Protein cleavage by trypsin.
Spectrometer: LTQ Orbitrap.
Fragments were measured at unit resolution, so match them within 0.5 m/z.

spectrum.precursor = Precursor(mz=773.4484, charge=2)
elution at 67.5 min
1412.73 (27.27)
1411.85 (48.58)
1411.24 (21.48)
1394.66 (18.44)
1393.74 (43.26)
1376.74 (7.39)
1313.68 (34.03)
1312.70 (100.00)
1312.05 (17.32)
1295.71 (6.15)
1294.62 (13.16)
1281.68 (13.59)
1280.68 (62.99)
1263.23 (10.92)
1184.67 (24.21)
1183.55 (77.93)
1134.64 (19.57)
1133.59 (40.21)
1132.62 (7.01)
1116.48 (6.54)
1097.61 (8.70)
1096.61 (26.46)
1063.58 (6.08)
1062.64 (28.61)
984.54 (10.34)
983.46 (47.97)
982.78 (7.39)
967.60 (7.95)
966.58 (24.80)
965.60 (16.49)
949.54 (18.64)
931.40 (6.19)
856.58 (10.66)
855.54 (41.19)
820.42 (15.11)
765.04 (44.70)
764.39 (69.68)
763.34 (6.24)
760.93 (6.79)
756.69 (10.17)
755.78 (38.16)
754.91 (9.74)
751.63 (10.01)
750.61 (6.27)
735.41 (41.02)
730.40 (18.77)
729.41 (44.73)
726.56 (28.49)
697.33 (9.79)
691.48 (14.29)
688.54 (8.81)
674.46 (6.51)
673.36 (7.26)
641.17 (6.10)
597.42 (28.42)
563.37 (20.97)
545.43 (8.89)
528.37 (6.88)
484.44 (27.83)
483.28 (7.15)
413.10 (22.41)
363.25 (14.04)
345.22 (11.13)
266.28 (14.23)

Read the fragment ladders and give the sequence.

A neutral mass of 1544.882 Da follows from the precursor at m/z 773.4484 with charge 2+.

Here is the y series, read from the C-terminus and starting from water plus a proton (19.018):
y2 266.28: +247.26 = possibly C(+57.02) + S (order not shown)
y3 413.10: +146.82 = F
y4 484.44: +71.34 = A
y5 597.42: +112.98 = L/I
y6 726.56: +129.14 = E
y7 855.54: +128.98 = E
y8 983.46: +127.92 = K/Q
y9 1096.61: +113.15 = L/I
y10 1183.55: +86.94 = S
y11 1312.70: +129.15 = E
y12 1411.85: +99.15 = V
From the last y ion up to MH+: 134.04 = an unassigned stretch

b ions, from the N-terminus, starting at a proton (1.007):
b 363.25: +362.24 = an unassigned stretch
b 563.37: +200.12 = possibly A + E, or L/I + S, or T + V (order not shown)
b 691.48: +128.11 = K/Q
b 820.42: +128.94 = E
b 949.54: +129.12 = E
b 1062.64: +113.10 = L/I
b 1133.59: +70.95 = A
b 1280.68: +147.09 = F
b 1393.74: +113.06 = L/I
Last b ion to whole peptide (MH+, less water): 134.14 = an unassigned stretch

Result: {134.04}VESL(K/Q)EELAFL{134.14}, incomplete where a mass is shown. I and L are not distinguished.

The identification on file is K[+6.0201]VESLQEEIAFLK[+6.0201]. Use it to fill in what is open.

The gap of 134.04 is K[+6.0201], calculated 134.115.
The gap of 134.14 is K[+6.0201], calculated 134.115.
Total: 1544.885 Da calculated, 1544.882 Da from the precursor.

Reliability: 0.99
Fragment assignments: y2 266.28, b3-18 345.22, b3 363.25, y3 413.10, y8-18(2+) 483.28, y4 484.44, b5-18 545.43, b5 563.37, y5 597.42, b6-18 673.36, b6 691.48, y6 726.56, precursor-18(2+) 764.39, b7 820.42, y7 855.54, y7 isotope 856.58, b8-18 931.40, b8 949.54, y8-18 965.60, y8-17 966.58, y8-17 isotope 967.60, y8 983.46, y8 isotope 984.54, b9 1062.64, b9 isotope 1063.58, y9 1096.61, y9 isotope 1097.61, b10-17 1116.48, b10 1133.59, b10 isotope 1134.64, y10 1183.55, y10 isotope 1184.67, b11 1280.68, b11 isotope 1281.68, y11-18 1294.62, y11 1312.70, y11 isotope 1313.68, b12-17 1376.74, b12 1393.74, b12 isotope 1394.66, y12 1411.85, y12 isotope 1412.73